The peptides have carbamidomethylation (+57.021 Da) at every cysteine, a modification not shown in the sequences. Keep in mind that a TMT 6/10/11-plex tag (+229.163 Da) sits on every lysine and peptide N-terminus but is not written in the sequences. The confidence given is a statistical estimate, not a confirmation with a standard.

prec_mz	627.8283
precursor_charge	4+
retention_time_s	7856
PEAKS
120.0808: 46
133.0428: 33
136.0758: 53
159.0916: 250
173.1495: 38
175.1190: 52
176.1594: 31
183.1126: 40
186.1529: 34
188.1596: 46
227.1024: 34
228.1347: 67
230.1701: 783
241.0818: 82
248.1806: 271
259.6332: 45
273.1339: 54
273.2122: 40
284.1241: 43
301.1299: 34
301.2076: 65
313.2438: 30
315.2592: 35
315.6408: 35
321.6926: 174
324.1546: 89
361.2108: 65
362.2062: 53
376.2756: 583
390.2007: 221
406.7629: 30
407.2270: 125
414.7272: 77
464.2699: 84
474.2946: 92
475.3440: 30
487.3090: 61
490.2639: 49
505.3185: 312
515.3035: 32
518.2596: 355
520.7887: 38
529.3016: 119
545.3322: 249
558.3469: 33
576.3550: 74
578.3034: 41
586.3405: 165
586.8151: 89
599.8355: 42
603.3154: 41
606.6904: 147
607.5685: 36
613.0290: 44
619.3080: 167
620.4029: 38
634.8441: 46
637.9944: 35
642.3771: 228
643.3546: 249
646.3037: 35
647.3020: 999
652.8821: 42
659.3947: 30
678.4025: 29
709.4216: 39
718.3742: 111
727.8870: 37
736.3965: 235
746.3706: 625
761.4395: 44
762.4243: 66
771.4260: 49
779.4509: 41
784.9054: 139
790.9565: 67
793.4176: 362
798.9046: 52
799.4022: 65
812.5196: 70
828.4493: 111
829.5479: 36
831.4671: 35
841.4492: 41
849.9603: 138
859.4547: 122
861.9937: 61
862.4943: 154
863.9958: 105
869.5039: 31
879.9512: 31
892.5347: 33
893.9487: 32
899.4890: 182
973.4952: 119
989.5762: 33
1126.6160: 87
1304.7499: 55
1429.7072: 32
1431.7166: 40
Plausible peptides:
  CQEVINWLDRNQM[Oxidation]AEK, probability 0.90
PTMs: oxidation on M13; Elemental formula: C101[13C]8H176N28[15N]2O33S2; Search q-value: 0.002; Species: Homo sapiens; Order taken from the database: W7-M13
Ion assignments: immonium C(cam) 133.0428, immonium W 159.0916, tag ion 230.1701, y1 376.2756, b1 390.2007, y2-18 487.3090, a2 490.2639, y2 505.3185, b2 518.2596, y3-18 558.3469, y3 576.3550, a3 619.3080, b3 647.3020, y4-64 659.3947, a4 718.3742, b4 746.3706, b5-18 841.4492, b5 859.4547, b6 973.4952
Probable second peptide in the scan: MLAPEGALNIHEK [z=3] - b2 474.2946, b3 545.3322, y3 642.3771, b5 771.4260, b6 828.4493, y5 869.5039, b7 899.4890, b9 1126.6160

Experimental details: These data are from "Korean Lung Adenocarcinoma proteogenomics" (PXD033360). Sampled organism(s): Homo sapiens. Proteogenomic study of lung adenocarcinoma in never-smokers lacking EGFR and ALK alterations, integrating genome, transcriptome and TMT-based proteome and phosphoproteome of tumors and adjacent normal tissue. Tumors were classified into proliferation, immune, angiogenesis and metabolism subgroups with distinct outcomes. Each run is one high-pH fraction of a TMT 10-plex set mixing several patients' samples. Sample details: material: lung tissue; clinical group: never-smoker lung adenocarcinoma without EGFR or ALK alteration; extract: tryptic peptides, high-pH reversed-phase fraction, global proteome; fraction: 3. Digestion of the proteins employed trypsin. The fragmentation method was HCD, and the measurements were made on Q Exactive.